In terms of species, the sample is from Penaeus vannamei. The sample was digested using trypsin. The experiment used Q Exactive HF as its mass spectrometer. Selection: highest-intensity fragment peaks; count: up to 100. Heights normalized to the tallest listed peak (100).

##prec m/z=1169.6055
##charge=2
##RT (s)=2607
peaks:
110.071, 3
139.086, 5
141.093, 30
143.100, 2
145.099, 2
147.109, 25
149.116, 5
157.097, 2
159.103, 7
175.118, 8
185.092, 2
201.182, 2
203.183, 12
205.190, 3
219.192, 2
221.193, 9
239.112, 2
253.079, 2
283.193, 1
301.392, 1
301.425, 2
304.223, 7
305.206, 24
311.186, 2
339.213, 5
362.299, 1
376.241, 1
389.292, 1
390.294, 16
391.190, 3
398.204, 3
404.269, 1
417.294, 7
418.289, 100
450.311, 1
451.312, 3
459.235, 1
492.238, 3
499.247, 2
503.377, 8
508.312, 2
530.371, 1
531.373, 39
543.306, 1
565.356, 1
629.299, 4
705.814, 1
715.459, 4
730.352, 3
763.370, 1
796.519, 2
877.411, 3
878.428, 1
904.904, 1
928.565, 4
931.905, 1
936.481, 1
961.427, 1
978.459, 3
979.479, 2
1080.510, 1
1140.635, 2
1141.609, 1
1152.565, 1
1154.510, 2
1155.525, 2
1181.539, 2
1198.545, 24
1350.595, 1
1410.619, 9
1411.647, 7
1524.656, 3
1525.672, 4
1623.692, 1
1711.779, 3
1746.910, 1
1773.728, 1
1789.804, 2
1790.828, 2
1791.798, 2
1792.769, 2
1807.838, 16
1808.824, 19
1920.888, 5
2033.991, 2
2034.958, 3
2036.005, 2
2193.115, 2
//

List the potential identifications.
  (+304.21)-ILPSVNPDGYTFTHTSER | 99%

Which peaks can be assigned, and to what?
110.071: imm. H | 157.097: PS-CO internal | 175.118: y1 | 185.092: PS internal | 239.112: TH internal | 390.294: a1 | 391.190: y3 | 398.204: PSVN internal | 418.289: b1 | 492.238: y4 | 503.377: a2 | 531.373: b2 | 629.299: y5 | 705.814: y12^2+ | 715.459: b4 | 730.352: y6 | 796.519: b5-H2O | 877.411: y7 | 928.565: b6 | 961.427: y8-NH3 | 978.459: y8 | 1140.635: b8 | 1181.539: y10-NH3 | 1198.545: y10 | 1410.619: y12 | 1524.656: y13 | 1525.672: y13 iso1 | 1789.804: y16-H2O | 1807.838: y16 | 1920.888: y17

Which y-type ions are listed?
y1, y3, y4, y5, y6, y7, y8, y10, y12, y13, y16 and y17.

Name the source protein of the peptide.
Carboxypeptidase A2-like (C7M84_015306, A0A423U9K3), residues 243 to 260.